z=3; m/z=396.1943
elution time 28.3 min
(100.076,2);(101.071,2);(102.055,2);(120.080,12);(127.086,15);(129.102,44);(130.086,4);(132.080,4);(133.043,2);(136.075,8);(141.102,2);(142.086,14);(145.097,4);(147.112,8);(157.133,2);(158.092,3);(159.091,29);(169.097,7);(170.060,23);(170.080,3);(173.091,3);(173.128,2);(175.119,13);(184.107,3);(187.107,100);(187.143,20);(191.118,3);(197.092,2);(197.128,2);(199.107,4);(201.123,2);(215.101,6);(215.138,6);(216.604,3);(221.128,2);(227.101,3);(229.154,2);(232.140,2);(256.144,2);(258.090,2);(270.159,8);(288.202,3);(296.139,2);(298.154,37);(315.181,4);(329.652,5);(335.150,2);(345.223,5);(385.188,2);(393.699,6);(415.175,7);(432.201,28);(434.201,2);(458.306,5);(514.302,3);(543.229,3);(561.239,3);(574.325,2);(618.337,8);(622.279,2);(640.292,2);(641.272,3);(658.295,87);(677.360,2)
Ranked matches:
1) DVWKPEPC[Carbamidomethyl]R (prob. 0.99)
Modifications: carbamidomethylation on C8 | Theoretical neutral mass: 1185.5601 Da | Mass error: +0.8 ppm | Backbone bonds with an ion: 7 of 8 | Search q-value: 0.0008 | Neutral mass: 1185.561 Da | Residues the ladder does not order: D1-V2
Peak assignments: a2 = 187.107 | y5 = 658.295 | Imm-W = 159.091 | y3 = 432.201 | y1 = 175.119 | y3-NH3 = 415.175 | y6++ = 393.699 | b2 = 215.101 | y5++ = 329.652 | WK internal = 315.181 | PE-CO internal = 199.107 | y4 = 561.239 | y5-NH3 = 641.272 | PE internal = 227.101 | y4-H2O = 543.229 | y1-NH3 = 158.092 | y3++ = 216.604 | y2 = 335.150 | Imm-C(cam) = 133.043 | y5-H2O = 640.292 | b2-H2O = 197.092 | Imm-E = 102.055 | PC[Carbamidomethyl] internal = 258.090 | y6-NH3++ = 385.188

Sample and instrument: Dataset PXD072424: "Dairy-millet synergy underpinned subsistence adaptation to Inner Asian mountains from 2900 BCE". Organism(s): Homo sapiens. Sample conditions: material: dental calculus; extract: EDTA demineralization, FASP tryptic digest. The proteins had been digested by trypsin. The measurements were made on Q Exactive HF.